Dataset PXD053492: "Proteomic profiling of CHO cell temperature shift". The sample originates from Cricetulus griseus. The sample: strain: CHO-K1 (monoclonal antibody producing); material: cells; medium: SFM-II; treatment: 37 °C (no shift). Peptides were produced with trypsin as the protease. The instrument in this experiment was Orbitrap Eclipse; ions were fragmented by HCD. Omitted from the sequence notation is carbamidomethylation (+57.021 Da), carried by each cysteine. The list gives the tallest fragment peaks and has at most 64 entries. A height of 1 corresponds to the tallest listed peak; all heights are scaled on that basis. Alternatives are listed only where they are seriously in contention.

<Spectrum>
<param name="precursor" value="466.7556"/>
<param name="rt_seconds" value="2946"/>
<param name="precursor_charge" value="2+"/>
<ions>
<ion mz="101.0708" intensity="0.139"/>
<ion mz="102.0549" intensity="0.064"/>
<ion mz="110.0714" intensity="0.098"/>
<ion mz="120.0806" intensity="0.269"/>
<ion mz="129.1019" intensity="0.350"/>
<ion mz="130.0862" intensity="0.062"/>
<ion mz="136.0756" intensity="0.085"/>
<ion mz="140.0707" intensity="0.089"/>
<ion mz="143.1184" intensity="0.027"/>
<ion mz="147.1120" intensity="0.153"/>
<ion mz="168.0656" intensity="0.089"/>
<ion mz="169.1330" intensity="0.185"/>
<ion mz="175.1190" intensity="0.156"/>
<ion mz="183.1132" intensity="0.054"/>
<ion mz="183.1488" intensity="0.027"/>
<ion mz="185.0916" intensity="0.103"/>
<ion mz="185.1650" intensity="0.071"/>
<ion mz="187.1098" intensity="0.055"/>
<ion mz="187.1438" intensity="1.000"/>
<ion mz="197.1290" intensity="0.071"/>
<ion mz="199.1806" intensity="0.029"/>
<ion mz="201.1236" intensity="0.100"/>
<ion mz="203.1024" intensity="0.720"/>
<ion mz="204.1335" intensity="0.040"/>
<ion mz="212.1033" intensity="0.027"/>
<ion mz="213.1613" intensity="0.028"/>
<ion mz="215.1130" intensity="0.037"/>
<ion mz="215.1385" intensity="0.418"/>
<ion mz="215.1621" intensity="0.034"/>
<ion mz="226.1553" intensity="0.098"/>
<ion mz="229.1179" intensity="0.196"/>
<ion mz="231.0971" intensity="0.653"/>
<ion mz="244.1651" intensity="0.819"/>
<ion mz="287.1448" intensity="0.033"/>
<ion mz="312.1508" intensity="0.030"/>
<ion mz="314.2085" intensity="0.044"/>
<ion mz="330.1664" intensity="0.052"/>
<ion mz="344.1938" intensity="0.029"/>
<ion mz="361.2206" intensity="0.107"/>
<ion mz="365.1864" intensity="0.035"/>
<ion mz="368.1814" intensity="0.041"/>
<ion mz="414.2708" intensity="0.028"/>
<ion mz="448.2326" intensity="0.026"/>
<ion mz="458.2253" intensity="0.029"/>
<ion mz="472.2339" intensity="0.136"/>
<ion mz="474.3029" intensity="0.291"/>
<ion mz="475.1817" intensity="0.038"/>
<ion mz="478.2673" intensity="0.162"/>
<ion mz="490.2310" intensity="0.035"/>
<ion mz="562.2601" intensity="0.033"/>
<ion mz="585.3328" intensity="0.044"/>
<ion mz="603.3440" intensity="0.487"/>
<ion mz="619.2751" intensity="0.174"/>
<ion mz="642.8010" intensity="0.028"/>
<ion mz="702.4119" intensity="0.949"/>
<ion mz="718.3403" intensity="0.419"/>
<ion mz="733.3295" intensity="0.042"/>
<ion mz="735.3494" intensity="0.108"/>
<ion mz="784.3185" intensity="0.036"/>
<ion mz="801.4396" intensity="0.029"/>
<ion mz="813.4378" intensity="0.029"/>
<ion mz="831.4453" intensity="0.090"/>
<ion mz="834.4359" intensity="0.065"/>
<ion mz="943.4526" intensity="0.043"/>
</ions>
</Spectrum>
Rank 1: TEVELSVR, 99%
Calculated monoisotopic mass: 931.4975 Da
Error: -0.9 ppm
Backbone bonds with an ion: 6 of 7
Source protein: Aldehyde dehydrogenase family 16 member A1 (Aldh16a1, G3I000)
Organism: Cricetulus griseus
Precursor neutral mass: 931.497 Da
Residues whose order the peaks leave open: S6-V7
Peak annotations: y1+ at 175.1190 | y3+ at 361.2206 | y4+ at 474.3029 | y5+ at 603.3440 | y6+ at 702.4119 | y7+ at 831.4453 | b2+ at 231.0971 | b3+ at 330.1664 | y3-NH3+ at 344.1938 | y5-H2O+ at 585.3328 | y7-H2O+ at 813.4378 | b3-H2O+ at 312.1508 | a2+ at 203.1024 | imm E at 102.0549
Probable second peptide in the scan: TLVEMDPK (2+, m/z 466.74): y1+ at 147.1120 | b2+ at 215.1385 | y2+ at 244.1651 | b3+ at 314.2085 | y4+ at 490.2310 | y5+ at 619.2751 | y6+ at 718.3403